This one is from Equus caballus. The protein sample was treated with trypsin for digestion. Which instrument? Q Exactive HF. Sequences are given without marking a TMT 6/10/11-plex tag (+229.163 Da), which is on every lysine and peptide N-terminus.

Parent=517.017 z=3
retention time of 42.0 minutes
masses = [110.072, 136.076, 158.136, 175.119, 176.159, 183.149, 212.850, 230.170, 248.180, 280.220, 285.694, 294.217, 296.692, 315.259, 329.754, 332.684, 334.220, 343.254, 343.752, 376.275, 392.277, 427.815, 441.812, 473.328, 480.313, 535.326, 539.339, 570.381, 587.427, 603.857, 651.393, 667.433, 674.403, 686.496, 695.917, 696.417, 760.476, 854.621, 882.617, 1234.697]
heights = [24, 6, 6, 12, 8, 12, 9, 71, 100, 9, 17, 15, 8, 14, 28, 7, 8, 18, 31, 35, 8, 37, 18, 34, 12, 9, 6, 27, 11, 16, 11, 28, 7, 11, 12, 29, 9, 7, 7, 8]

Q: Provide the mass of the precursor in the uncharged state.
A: It is 1548.029 Da, since (m/z − 1.00728) × 3 gives that value.

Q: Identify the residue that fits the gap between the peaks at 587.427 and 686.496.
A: A residue mass of 99.068, that of valine (V), matches the observed gap of 99.069.

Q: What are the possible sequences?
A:
#1 KVPVPPPK | 99%

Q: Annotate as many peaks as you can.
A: intact tag (230.17), y3^2 (285.69), b1^2 (294.22), y4^2 (334.22), b2^2 (343.75), y1 (376.28), b3^2 (392.28), b4^2 (441.81), y2 (473.33), y3 (570.38), b1 (587.43), y4 (667.43), b2 (686.50), a4 (854.62), b4 (882.62)

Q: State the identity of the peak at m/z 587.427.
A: The ion observed at m/z 587.427 is b1. It represents the first residue (K), charge 1+.